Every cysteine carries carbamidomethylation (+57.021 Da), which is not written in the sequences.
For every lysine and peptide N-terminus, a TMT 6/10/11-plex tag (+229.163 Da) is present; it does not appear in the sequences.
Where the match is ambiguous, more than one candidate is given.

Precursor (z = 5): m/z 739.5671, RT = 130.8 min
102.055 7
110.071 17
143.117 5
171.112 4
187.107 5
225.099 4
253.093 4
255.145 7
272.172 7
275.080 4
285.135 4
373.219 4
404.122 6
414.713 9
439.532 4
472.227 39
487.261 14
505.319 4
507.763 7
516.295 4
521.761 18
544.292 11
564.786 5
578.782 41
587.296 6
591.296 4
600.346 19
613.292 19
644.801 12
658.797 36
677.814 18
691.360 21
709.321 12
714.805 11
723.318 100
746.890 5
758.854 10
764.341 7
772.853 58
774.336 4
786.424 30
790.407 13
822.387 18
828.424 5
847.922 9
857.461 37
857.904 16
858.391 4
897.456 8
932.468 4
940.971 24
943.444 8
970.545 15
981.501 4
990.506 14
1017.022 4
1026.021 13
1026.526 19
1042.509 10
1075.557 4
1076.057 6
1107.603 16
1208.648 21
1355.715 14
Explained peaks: 272.172 = y2, 373.219 = y3, 487.261 = y4, 600.346 = y5, 786.424 = y6, 857.461 = y7, 970.545 = y8, 1107.603 = y9, 1208.648 = y10, 1355.715 = y11, 746.890 = y12^2+, 790.407 = y13^2+, 847.922 = y14^2+, 897.456 = y15^2+, 940.971 = y16^2+, 990.506 = y17^2+, 1026.021 = y18^2+, 1075.557 = y19^2+, 544.292 = b3, 691.360 = b4, 828.424 = b5, 414.713 = b5^2+, 943.444 = b6, 472.227 = b6^2+, 1042.509 = b7, 521.761 = b7^2+, 578.782 = b8^2+, 658.797 = b9^2+, 723.318 = b10^2+, 772.853 = b11^2+, 822.387 = b12^2+, 857.904 = b13^2+, 255.145 = y2-NH3, 981.501 = y17-H2O^2+, 1017.022 = y18-H2O^2+, 714.805 = b10-NH3^2+, 764.341 = b11-NH3^2+, 516.295 = a3, 143.117 = VA-CO internal, 171.112 = VA internal, 187.107 = VS internal, 225.099 = SH internal, 253.093 = HD internal, 275.080 = NC internal, 285.135 = FH internal, 404.122 = NCE internal, 102.055 = immonium E, 110.071 = immonium H, 1026.526 = y18^2+ isotope, 1076.057 = y19^2+ isotope
Putative IDs:
- ANEFHDVNCEVVAVSVDSHFTHLAWINTPR (0.99)
PTMs: only the fixed ones
Molecular formula: C161[13C]4H246N45[15N]O49S
Precursor error: -0.2 ppm
Intensity explained: 87%
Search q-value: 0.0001
Protein's organism: Felis catus
Neutral mass: 3692.799 Da
Residues the ladder does not order: A1-E3, P29-R30

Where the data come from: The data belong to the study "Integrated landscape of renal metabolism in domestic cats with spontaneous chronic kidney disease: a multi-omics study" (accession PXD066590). Sample organism: Felis catus. The sample: material: kidney medulla. Enzyme used for proteolysis: trypsin. Instrument used: Orbitrap Fusion Lumos.